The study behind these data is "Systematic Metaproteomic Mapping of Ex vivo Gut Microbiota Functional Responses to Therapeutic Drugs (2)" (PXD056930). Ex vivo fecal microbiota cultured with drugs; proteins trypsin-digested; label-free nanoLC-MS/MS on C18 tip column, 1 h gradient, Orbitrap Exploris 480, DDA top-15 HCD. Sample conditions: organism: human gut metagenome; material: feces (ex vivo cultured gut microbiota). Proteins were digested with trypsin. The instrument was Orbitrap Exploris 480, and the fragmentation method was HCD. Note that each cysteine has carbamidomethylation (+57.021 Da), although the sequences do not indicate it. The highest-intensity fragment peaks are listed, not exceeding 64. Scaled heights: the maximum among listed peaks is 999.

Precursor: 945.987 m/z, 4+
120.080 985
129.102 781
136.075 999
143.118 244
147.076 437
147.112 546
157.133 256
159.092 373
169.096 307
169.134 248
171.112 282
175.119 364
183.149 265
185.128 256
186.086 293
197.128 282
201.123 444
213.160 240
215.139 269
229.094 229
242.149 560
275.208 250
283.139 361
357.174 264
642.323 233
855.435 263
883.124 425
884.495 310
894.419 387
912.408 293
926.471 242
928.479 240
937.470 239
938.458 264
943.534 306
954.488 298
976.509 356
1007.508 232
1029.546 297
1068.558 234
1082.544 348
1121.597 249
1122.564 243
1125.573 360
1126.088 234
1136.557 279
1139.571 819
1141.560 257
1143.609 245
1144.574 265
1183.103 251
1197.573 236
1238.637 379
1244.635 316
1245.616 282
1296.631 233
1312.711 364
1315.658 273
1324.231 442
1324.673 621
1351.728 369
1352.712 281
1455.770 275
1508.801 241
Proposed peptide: EYGIQFGVLQPGQNNAITDVEGVLVGQVNVHDDKK (90%)
PTMs: none
Intensity explained: 41%
Bond coverage: 15 of 34
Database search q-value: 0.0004
Peak assignments: 147.112: y1+ | 275.208: y2+ | 642.323: y5+ | 855.435: y7+ | 954.488: y8+ | 1082.544: y9+ | 1139.571: y10+ | 1238.637: y11+ | 1351.728: y12+ | 976.509: y18++ | 1068.558: y20++ | 1125.573: y21++ | 1144.574: y32+++ | 894.419: b8+ | 1007.508: b9+ | 129.102: y1-H2O+ | 937.470: y8-NH3+ | 1122.564: y10-NH3+ | 283.139: int(QPG) | 120.080: Imm-F | 136.075: Imm-Y